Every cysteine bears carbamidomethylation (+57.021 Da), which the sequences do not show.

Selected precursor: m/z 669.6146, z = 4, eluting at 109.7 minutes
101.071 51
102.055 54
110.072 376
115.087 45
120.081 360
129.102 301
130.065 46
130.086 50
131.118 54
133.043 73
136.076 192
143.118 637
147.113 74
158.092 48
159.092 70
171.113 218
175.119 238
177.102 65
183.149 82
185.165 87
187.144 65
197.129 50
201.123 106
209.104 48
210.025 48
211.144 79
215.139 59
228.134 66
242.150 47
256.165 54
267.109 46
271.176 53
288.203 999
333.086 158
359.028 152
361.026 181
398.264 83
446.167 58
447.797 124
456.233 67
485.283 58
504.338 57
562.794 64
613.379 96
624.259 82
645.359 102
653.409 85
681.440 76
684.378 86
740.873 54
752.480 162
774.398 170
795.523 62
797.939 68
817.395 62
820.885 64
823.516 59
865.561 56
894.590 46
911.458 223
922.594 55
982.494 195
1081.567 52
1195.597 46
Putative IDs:
#1 GLASRKPLVLCGDLNVAHEEIDLR	0.99
Modified residues: only the fixed ones; Calculated mass: 2674.4225 Da; Error: +2.5 ppm; Cleavages seen: 16 of 23; From protein: DNA repair nuclease/redox regulator APEX1 (APEX1, P27695); Position in protein: 198-221; Protein's organism: Homo sapiens; Measured neutral mass: 2674.429 Da; Stretches of unproven order: G1-L2, S4-R5, P7-L8, V9-L10, G12-D13, E20-D22
Marked peaks: Imm-E at 102.055, Imm-H at 110.072, Imm-C(cam) at 133.043, a2 at 143.118, y1-NH3 at 158.092, b2 at 171.113, y1 at 175.119, int(PL-CO) at 183.149, int(AH) at 209.104, int(PL) at 211.144, int(LN) at 228.134, b3 at 242.150, int(HE) at 267.109, y2-NH3 at 271.176, y2 at 288.203, int(CGD) at 333.086, int(LCGD) at 446.167, y7++ at 456.233, b5 at 485.283, b6 at 613.379, y5 at 645.359, b13++ at 684.378, y13++ at 740.873, y6 at 774.398, a8 at 795.523, b15++ at 797.939, y14++ at 820.885, b8 at 823.516, y7 at 911.458, y8 at 982.494, y9 at 1081.567, y10 at 1195.597

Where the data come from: The sample was taken from Homo sapiens. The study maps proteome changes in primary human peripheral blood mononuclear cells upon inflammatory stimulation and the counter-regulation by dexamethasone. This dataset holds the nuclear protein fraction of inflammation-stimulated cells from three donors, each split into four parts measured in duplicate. The sample: material: peripheral blood mononuclear cells; treatment: inflammatory stimulation; extract: nuclear proteins; method: Q Exactive LC-MS/MS. Proteins were cut into peptides with trypsin. Fragmentation technique: HCD.